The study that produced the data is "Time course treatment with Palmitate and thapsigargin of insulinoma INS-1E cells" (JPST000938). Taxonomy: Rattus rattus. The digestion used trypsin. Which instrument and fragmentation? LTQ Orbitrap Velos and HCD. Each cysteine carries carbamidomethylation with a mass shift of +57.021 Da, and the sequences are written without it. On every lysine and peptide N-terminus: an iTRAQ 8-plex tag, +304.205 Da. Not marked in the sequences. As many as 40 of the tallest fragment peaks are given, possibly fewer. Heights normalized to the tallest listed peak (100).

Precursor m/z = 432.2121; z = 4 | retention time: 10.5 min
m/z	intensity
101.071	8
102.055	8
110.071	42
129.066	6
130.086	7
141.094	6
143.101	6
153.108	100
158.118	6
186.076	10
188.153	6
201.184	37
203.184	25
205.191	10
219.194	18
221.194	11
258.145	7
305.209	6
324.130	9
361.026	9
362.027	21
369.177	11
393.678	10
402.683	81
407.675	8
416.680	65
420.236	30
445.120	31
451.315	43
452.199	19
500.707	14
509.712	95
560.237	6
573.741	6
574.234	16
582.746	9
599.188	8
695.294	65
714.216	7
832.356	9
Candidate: DCDHADEQK - confident
Mods: only the fixed ones
Calculated mass: 1724.8249 Da
Mass error: -3.3 ppm
Matched intensity: 49%
Observed mass: 1724.819 Da
Ions assigned:
101.071  imm. Q
102.055  imm. E
110.071  imm. H
305.209  tag ion
324.130  internal DHA
407.675  b4-H2O++
416.680  b4++
420.236  b1
451.315  y1
452.199  b5++
500.707  b6-H2O++
509.712  b6++
574.234  b7++
695.294  b3
832.356  b4